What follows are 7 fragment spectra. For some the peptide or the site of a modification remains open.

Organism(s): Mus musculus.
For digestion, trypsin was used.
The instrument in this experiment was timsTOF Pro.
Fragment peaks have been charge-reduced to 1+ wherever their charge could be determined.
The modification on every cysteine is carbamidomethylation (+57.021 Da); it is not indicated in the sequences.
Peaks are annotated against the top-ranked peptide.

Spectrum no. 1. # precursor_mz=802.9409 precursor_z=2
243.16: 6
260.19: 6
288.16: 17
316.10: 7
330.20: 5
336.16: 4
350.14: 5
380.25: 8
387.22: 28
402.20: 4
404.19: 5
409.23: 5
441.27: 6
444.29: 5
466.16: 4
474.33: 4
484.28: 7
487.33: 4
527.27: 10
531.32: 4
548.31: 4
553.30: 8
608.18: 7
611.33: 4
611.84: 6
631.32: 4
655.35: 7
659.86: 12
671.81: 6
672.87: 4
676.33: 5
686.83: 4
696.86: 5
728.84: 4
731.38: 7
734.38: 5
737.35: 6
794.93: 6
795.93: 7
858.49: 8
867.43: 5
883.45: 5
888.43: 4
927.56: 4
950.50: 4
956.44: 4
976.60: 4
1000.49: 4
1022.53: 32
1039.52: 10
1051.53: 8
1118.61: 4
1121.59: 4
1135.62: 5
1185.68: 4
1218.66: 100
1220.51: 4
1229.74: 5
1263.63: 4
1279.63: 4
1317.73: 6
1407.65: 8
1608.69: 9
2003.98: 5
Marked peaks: b3 = 288.16, b4 = 387.22, b5 = 484.28, y7 = 1022.53, y8 = 1121.59, y9 = 1218.66, y10 = 1317.73
Top hit: STVVPVPYEK[+86.0368]MLR (confidence 0.40)

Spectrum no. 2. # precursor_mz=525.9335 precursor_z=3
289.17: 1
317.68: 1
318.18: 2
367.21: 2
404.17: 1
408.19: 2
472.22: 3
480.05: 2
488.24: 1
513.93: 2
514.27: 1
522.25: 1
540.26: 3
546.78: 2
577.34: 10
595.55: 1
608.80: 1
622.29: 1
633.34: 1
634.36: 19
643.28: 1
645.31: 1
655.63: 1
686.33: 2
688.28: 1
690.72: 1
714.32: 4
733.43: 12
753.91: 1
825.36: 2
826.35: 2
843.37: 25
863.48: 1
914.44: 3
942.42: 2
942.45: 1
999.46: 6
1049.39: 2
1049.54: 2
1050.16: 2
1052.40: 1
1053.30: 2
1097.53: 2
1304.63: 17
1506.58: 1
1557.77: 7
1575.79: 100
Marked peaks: y5^2+ = 289.17, y6^2+ = 317.68, y7^2+ = 367.21, b4-H2O = 522.25, b4 = 540.26, y5 = 577.34, b11^2+ = 622.29, y6 = 634.36, a6 = 686.33, b6 = 714.32, y7 = 733.43, b7-H2O = 825.36, b7 = 843.37, b9 = 999.46, y12 = 1304.63, precursor = 1575.79
Top hit: AK[+72.0211]MHSSEVGPFVSK (confidence 0.90)
Backbone bonds with an ion: 7 of 13; Organism: Mus musculus

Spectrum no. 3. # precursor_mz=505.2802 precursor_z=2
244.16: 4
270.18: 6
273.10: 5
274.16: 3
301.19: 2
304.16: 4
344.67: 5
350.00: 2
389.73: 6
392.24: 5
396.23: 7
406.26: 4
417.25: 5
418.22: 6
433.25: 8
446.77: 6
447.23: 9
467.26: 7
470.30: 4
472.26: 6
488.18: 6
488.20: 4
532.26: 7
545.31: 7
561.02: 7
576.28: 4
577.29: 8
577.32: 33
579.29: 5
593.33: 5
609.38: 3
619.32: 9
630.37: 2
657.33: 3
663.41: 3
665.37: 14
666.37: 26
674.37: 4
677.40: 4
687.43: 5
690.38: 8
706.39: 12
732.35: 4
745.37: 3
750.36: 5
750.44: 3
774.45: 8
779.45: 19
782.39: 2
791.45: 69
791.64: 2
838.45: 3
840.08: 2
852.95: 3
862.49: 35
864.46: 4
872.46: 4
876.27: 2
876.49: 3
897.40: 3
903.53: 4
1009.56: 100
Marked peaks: y5^2+ = 396.23, b3 = 433.25, int. AK[+86.0368]W = 472.26, int. K[+86.0368]WM = 532.26, y4 = 577.32, b4 = 619.32, b5-H2O = 732.35, b5 = 750.36, y5 = 791.45, y6 = 862.49, precursor = 1009.56
Top hit: FAK[+86.0368]WMIK (confidence 0.90)
Backbone bonds with an ion: 5 of 6; Organism: Mus musculus

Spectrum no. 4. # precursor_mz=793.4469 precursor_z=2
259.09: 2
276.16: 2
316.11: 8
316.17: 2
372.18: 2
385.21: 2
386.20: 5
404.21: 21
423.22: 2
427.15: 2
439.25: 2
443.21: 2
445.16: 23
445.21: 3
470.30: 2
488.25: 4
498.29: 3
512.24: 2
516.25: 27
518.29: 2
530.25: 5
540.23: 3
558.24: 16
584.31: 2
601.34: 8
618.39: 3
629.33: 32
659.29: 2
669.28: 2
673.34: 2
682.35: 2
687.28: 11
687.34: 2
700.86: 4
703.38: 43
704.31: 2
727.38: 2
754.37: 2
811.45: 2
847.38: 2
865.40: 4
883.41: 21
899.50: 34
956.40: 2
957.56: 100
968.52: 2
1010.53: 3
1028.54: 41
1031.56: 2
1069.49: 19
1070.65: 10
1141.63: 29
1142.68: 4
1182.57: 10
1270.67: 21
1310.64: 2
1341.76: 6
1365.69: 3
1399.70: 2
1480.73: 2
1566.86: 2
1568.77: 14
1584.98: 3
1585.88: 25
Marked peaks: b3 = 316.17, int. IAEA = 385.21, b4 = 445.21, a5 = 488.25, b5 = 516.25, a6 = 601.34, y5 = 618.39, b6 = 629.33, y8 = 957.56, b9 = 968.52, y9 = 1070.65, y12 = 1341.76, precursor = 1585.88
Top hit: MIAEAIPELKASIK[+72.0211] (confidence 0.25); MIAEAIPELK[+72.0211]ASIK (confidence 0.15)
These differ only in where the modification sits.

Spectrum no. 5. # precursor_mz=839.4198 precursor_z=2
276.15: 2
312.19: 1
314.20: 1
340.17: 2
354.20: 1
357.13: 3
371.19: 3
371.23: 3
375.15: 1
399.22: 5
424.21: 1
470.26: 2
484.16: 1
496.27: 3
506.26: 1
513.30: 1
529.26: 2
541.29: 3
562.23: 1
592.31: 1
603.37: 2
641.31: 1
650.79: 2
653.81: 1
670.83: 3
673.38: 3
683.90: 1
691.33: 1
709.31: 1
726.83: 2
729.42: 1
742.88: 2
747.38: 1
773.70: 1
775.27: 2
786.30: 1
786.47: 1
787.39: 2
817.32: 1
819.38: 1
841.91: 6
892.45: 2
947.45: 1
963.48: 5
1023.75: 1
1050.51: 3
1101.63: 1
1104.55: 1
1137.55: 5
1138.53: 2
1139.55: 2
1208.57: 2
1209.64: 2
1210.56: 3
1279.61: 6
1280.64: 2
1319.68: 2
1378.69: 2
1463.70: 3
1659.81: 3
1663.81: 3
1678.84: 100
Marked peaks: y2 = 276.15, y3-H2O = 371.23, b4 = 399.22, b5 = 470.26, a6 = 513.30, b6 = 541.29, y4 = 603.37, y6 = 892.45, y7 = 963.48, y8 = 1050.51, y9 = 1137.55, y10 = 1208.57, y11 = 1279.61, y12 = 1378.69
Top hit: GELVAASSACEK[+86.0368]LEK (confidence 0.85)
Backbone bonds with an ion: 9 of 14; Organism: Mus musculus

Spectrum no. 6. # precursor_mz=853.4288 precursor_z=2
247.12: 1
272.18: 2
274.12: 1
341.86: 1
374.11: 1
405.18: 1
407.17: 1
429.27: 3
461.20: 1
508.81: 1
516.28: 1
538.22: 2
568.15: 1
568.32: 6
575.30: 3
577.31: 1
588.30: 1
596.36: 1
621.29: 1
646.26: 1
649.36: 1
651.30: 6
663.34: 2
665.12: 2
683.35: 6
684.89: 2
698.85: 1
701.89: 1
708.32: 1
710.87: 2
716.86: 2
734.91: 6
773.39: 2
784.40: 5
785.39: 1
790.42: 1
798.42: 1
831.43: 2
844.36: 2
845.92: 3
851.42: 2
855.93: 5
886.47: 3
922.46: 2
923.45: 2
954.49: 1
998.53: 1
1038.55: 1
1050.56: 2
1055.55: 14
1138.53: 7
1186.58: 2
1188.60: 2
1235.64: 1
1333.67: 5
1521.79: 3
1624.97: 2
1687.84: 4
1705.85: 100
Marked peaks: y2 = 272.18, b2 = 274.12, int. CVF = 407.17, int. CVFM = 538.22, y5 = 568.32, b5 = 651.30, y6 = 683.35, b6 = 708.32, y12^2+ = 716.86, y7 = 784.40, b7 = 922.46, y8 = 998.53, y9 = 1055.55, b9 = 1138.53, y10 = 1186.58, y11 = 1333.67, precursor = 1705.85
Top hit: LCVFMGK[+86.0368]TDPQAPR (confidence 0.90)
Backbone bonds with an ion: 9 of 13

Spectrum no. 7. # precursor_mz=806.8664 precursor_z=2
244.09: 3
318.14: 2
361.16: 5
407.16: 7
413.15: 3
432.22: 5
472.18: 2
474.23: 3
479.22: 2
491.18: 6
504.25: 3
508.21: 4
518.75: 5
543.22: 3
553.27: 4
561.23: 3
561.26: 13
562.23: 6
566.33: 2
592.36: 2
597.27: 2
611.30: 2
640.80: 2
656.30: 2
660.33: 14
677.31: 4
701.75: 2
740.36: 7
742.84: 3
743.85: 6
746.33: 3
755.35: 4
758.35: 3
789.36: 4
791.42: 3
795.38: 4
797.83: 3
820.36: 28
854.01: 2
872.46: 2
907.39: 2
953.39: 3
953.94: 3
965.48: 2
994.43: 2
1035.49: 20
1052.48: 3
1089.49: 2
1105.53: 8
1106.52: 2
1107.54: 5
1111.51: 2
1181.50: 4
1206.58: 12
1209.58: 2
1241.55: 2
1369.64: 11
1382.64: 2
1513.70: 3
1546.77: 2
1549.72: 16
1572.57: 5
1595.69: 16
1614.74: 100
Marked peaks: b2 = 244.09, b3 = 407.16, y3 = 432.22, b4-NH3 = 491.18, b4 = 508.21, y8^2+ = 553.27, b5-H2O = 561.23, y4 = 561.26, y5 = 660.33, y6 = 820.36, b7 = 953.39, b8 = 1052.48, y8 = 1105.53, b9 = 1181.50, y9 = 1206.58, y10 = 1369.64
Top hit: ENYTAK[+86.0368]CVEQER (confidence 0.90)
Backbone bonds with an ion: 7 of 11; Organism: Mus musculus